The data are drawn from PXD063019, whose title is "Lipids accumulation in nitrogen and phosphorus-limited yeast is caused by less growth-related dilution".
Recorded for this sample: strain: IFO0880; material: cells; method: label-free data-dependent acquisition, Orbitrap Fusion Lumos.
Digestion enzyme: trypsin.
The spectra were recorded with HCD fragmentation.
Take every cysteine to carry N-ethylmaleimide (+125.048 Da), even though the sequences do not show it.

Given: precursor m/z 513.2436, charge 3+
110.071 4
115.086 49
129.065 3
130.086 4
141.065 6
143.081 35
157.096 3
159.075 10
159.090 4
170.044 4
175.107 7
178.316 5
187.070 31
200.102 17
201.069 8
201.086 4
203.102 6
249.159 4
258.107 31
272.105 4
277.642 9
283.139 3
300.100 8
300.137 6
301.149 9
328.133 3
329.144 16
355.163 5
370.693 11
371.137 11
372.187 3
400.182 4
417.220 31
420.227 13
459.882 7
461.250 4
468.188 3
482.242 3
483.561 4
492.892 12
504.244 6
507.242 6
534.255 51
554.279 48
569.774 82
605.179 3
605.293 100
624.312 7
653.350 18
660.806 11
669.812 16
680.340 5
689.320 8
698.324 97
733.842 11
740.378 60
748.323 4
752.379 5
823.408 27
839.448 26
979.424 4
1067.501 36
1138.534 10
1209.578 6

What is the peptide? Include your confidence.
AAGEAACVSVHGANR [0.99]

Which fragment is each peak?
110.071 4 immonium H
115.086 49 a2
129.065 3 int. AG
130.086 4 ?
141.065 6 ?
143.081 35 b2
157.096 3 ?
159.075 10 int. GE-CO
159.090 4 ?
170.044 4 ?
175.107 7 ?
178.316 5 ?
187.070 31 int. GE
200.102 17 b3
201.069 8 ?
201.086 4 int. EA
203.102 6 ?
249.159 4 ?
258.107 31 int. AGE
272.105 4 int. AC-CO
277.642 9 y5²⁺
283.139 3 ?
300.100 8 int. AC
300.137 6 int. CV-CO
301.149 9 a4
328.133 3 int. CV
329.144 16 b4
355.163 5 ?
370.693 11 y7²⁺
371.137 11 int. AAC
372.187 3 a5
400.182 4 b5
417.220 31 y4
420.227 13 y8²⁺
459.882 7 ?
461.250 4 ?
468.188 3 ?
482.242 3 ?
483.561 4 ?
492.892 12 ?
504.244 6 ?
507.242 6 precursor-H2O³⁺
534.255 51 y9²⁺
554.279 48 y5
569.774 82 y10²⁺
605.179 3 ?
605.293 100 y11²⁺
624.312 7 ?
653.350 18 y6
660.806 11 y12-H2O²⁺
669.812 16 y12²⁺
680.340 5 ?
689.320 8 y13-H2O²⁺
698.324 97 y13²⁺
733.842 11 y14²⁺
740.378 60 y7
748.323 4 ?
752.379 5 ?
823.408 27 ?
839.448 26 y8
979.424 4 ?
1067.501 36 y9
1138.534 10 y10
1209.578 6 y11

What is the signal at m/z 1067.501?
m/z 1067.501: y9, the last 9 residues (CVSVHGANR), charge 1+.

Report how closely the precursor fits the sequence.
That is an error of -0.9 ppm, since the calculated m/z is 513.2441.